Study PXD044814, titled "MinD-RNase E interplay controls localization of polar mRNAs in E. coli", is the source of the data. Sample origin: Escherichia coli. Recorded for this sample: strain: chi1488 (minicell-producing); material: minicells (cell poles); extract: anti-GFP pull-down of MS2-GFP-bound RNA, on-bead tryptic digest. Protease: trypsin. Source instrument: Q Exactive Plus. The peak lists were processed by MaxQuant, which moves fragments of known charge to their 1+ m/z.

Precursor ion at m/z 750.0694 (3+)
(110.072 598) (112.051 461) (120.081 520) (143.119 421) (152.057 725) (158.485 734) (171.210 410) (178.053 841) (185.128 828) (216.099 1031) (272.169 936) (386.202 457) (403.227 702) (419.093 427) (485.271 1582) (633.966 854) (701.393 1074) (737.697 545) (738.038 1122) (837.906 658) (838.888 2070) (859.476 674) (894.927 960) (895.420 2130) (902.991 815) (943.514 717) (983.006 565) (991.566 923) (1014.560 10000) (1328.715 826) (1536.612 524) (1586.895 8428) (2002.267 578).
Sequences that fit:
- LAVC(cam)SMPIGQSLPSHSVIVPR - 90%
Error: -0.2 ppm
Backbone bonds with an ion: 7 of 20
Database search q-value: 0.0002
Organism: Escherichia coli
Residues whose order the peaks leave open: L1-A2, P7-L12, P13-V19, P20-R21
Fragment annotation: 110.072 imm(H), 185.128 b2, 272.169 y2, 386.202 internal IGQS, 859.476 y16 2+, 902.991 y17 2+, 983.006 y18 2+, 991.566 y9, 1586.895 y15